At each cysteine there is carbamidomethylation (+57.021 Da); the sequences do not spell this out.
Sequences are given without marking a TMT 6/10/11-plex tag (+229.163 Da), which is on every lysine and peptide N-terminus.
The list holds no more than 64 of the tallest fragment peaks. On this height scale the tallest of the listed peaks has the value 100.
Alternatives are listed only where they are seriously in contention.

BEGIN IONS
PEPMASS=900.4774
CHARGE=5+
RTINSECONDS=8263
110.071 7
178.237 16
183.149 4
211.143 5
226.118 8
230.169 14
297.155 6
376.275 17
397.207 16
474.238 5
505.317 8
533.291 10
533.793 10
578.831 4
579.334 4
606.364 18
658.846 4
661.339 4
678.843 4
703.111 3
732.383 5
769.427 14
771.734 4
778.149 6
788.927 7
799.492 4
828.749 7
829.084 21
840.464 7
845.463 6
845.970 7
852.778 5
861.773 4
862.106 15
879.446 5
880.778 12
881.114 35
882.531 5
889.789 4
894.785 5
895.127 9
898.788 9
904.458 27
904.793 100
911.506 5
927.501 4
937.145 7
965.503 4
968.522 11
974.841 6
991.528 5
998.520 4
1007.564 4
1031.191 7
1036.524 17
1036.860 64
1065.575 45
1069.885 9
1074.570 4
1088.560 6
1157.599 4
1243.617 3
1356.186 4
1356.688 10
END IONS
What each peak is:
| m/z | ion |
|---|---|
| 110.071 | immonium H |
| 183.149 | internal-LP-28 |
| 211.143 | internal-LP |
| 226.118 | internal-GAP |
| 230.169 | whole tag |
| 297.155 | internal-PGAA |
| 376.275 | y1 |
| 397.207 | internal-PIAD |
| 474.238 | b2 |
| 505.317 | y2 |
| 533.291 | y8^2 |
| 533.793 | y8^2+i |
| 578.831 | b6^2 |
| 579.334 | b6^2+i |
| 606.364 | y3 |
| 658.846 | b7^2 |
| 732.383 | b8^2 |
| 769.427 | y4 |
| 771.734 | b15^3 |
| 788.927 | b9^2 |
| 829.084 | b17^3 |
| 840.464 | y5 |
| 845.463 | b10^2 |
| 845.970 | b10^2+i |
| 862.106 | b18^3 |
| 881.114 | b19^3 |
| 904.793 | b20^3 |
| 911.506 | y6 |
| 937.145 | b21^3 |
| 968.522 | y7 |
| 974.841 | b22^3 |
| 991.528 | b12^2 |
| 998.520 | b23^3 |
| 1007.564 | y18^2 |
| 1036.860 | b24^3 |
| 1065.575 | y8 |
| 1069.885 | b25^3 |
| 1088.560 | b14^2 |
| 1356.688 | b20^2 |
ID: EDLPKDCFIIYQ[Deamidated]GHHGDVGAPIADVILPGAAYTEK
P(correct): 0.85
Elemental formula: C196[13C]12H320N45[15N]3O60S
Error: +0.2 ppm
Bonds covered: 26 of 34
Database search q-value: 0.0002
Protein: NADH-ubiquinone oxidoreductase 75 kDa subunit, mitochondrial (NDUFS1, A0ABI7ZB33)
Location: 522-556

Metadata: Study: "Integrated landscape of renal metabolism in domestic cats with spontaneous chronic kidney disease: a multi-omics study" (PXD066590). The sample originates from Felis catus. Conditions of this sample: material: kidney medulla. Proteins were proteolysed with trypsin. The data come from Orbitrap Fusion Lumos.